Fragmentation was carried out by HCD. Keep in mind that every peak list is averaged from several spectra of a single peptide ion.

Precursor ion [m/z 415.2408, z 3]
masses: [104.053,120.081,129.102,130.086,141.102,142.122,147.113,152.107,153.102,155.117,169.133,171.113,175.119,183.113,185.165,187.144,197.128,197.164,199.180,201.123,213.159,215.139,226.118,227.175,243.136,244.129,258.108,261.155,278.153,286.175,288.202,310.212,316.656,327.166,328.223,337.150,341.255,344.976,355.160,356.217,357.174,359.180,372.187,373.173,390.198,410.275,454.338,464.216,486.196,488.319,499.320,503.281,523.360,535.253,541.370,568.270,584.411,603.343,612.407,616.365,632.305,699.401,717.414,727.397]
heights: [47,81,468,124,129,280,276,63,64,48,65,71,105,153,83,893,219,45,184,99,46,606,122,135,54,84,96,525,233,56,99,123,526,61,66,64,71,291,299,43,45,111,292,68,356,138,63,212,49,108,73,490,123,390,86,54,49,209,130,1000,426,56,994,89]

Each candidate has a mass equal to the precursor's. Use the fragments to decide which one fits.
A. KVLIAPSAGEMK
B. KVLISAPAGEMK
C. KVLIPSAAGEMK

B
Compare the matched b and y ions: 6 for A, 10 for B and 6 for C.

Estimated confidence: secure
Peak annotations:
104.05 immonium M
129.10 y1-H2O
130.09 y1-NH3
147.11 y1
226.12 internal PAG
258.11 internal AGE
278.15 y2
316.66 y6++
327.17 internal SAPA
341.26 b3
355.16 internal PAGE
454.34 b4
464.22 y4
486.20 internal PAGEM
523.36 b5-H2O
535.25 y5
541.37 b5
584.41 a6
612.41 b6
632.31 y6